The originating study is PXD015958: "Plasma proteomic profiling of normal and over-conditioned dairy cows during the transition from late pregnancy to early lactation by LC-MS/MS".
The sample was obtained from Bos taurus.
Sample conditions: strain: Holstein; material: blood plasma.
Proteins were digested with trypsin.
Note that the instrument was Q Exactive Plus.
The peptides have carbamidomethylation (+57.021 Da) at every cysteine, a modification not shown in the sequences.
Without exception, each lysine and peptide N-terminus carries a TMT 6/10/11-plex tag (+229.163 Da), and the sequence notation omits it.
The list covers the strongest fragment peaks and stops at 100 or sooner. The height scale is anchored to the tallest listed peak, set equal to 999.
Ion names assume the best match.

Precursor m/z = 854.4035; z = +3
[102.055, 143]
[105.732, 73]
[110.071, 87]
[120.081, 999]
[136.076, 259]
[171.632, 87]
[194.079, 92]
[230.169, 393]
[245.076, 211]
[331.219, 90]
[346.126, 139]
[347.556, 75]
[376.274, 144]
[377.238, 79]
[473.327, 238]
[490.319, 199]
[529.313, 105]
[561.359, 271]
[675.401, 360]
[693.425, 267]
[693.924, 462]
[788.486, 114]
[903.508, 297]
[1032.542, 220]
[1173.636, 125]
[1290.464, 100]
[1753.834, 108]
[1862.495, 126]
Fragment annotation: {"b1 +F": 377.238, "b2 +L": 490.319, "b3 +A": 561.359, "b4 +N": 675.401, "b5 +L": 788.486, "b6 +D": 903.508, "internal DE": 245.076, "internal TED": 346.126, "imm(E)": 102.055, "imm(F)": 120.081, "intact tag": 230.169}
Sequence: FLANLDEFTEDIFLNGCENA, 90%
Error: -4.2 ppm
Protein match: Complement component 5 (C5, A0A0F6QMJ3)
Residues: 1658-1677
Neutral mass: 2560.189 Da
Order not shown by the fragments: E7-A20